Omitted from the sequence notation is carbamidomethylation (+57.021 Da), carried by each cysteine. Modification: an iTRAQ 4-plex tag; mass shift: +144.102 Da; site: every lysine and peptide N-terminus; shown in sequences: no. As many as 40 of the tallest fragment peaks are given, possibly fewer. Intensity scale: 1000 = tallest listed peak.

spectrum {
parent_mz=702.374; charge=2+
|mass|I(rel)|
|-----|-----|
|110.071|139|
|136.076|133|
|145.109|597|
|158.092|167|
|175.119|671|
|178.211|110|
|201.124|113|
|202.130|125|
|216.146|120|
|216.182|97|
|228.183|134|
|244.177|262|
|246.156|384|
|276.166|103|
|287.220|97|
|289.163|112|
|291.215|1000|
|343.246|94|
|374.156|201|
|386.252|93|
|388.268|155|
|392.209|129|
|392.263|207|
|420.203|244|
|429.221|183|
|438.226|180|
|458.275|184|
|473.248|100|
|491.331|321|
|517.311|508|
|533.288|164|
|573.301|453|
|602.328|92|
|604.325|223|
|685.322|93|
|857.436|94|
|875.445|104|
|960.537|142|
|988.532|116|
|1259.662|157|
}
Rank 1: GSMIAAPDPEK
Est. probability: 99%
Formula: C55[13C]6H102N14[15N]2O19S
Intensity explained: 36%
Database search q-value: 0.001
Source protein: Alpha-mannosidase 2C1 (Man2c1, Q91W89)
Measured neutral mass: 1402.733 Da
Explained peaks: 145.109 tag ion, 202.130 b1, 289.163 b2, 291.215 y1, 392.209 a3, 420.203 b3, 517.311 y3, 533.288 b4, 604.325 b5

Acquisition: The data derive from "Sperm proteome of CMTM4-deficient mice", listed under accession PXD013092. The sample under study is from Mus musculus. Conditions of this sample: material: sperm; itraq mix: Cmtm4 knockout and wild type. The protease used was trypsin. Instrument for these spectra: Q Exactive.